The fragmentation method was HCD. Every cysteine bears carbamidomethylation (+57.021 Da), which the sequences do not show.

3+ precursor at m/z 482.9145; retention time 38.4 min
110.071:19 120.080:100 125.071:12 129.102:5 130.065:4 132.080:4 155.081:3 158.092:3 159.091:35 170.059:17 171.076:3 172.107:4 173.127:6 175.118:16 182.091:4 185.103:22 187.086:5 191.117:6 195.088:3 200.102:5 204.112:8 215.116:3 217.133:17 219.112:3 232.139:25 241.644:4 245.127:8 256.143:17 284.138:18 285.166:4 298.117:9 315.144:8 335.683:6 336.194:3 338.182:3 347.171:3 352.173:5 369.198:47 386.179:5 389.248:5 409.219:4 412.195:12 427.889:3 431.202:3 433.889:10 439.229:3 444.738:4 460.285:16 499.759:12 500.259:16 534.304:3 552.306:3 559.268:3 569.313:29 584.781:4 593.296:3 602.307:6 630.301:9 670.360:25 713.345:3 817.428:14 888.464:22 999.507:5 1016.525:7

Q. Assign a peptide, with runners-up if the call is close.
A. FPWQAFTSIHGR (almost certain)

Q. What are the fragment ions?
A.
ion	m/z
y1	175.118
y2	232.139
y3	369.198
y3++	185.103
y4++	241.644
y5	569.313
y6	670.360
y6++	335.683
y7	817.428
y7++	409.219
y8	888.464
y8++	444.738
y9	1016.525
y11+++	433.889
b2	245.127
b3	431.202
b4	559.268
b5	630.301
y1-NH3	158.092
y2-NH3	215.116
y3-NH3	352.173
y9-H2O++	499.759
y10-NH3++	593.296
a2	217.133
a5	602.307
int. QA-CO	172.107
int. AF-CO	191.117
int. HG	195.088
int. QA	200.102
int. AF	219.112
int. PW-CO	256.143
int. PW	284.138
int. WQ	315.144
int. SIH	338.182
int. QAF	347.171
int. WQA	386.179
int. PWQ	412.195
int. TSIH	439.229
imm H	110.071
imm F	120.080
imm W	159.091